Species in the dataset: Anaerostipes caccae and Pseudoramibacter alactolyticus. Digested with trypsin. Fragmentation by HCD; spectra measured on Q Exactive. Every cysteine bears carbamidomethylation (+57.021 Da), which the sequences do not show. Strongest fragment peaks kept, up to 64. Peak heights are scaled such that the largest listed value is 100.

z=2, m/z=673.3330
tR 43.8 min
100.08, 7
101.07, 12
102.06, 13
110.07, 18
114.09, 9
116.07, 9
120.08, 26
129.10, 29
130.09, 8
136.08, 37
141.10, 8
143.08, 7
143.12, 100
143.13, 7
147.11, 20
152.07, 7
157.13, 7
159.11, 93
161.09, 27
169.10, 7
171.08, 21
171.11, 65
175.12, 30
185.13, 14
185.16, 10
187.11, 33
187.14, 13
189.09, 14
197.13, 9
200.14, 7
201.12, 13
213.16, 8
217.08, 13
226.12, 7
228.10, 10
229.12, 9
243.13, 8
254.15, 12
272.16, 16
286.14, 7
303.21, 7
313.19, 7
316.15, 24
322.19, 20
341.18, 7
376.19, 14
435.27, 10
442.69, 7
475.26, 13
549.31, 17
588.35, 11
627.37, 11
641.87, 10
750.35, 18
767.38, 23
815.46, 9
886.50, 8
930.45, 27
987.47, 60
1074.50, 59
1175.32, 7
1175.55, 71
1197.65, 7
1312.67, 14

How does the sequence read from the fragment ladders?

Taking the precursor at m/z 673.3330 with its charge of 2+, we get a neutral mass of 1344.651 Da.

y ladder, read from the C-terminal end, beginning with water plus a proton (19.018):
y1 175.12: +156.10 = R
y2 322.19: +147.07 = F
y3 435.27: +113.08 = L/I
y4 549.31: +114.04 = N
y(n) 767.38: +218.07 = maybe A + M(+15.99), or M + S; order not shown
y(n) 930.45: +163.07 = Y
y(n) 987.47: +57.02 = G
y(n) 1074.50: +87.03 = S
y(n) 1175.55: +101.05 = T
Spacing between the final y ion and MH+: 170.11 = maybe A + V, or G + L/I; order not shown

b series | from N-terminus | start H+ (1.007):
b2 171.11: +170.10 = maybe A + V, or G + L/I; order not shown
b3 272.16: +101.05 = T

The steps fix [gap 170.10]TSGY[gap 218.07]NLFR, where a mass stands for residues that they leave open. Mass does not tell L from I, so L stands for either.

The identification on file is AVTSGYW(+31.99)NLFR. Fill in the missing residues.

AV accounts for the 170.10 gap (calc. 170.106).
W(+31.99) accounts for the 218.07 gap (calc. 218.069).
Calculated mass 1344.646 Da; observed 1344.651 Da.

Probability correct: 90%
Annotation:
120.08: F immonium
136.08: Y immonium
143.12: a2
161.09: internal-TS-CO
171.08: internal-TS-H2O
171.11: b2
175.12: y1
189.09: internal-TS
201.12: internal-VT
254.15: b3-H2O
272.16: b3
322.19: y2
341.18: b4-H2O
435.27: y3
549.31: y4
750.35: y5-NH3
767.38: y5
930.45: y6
987.47: y7
1074.50: y8
1175.55: y9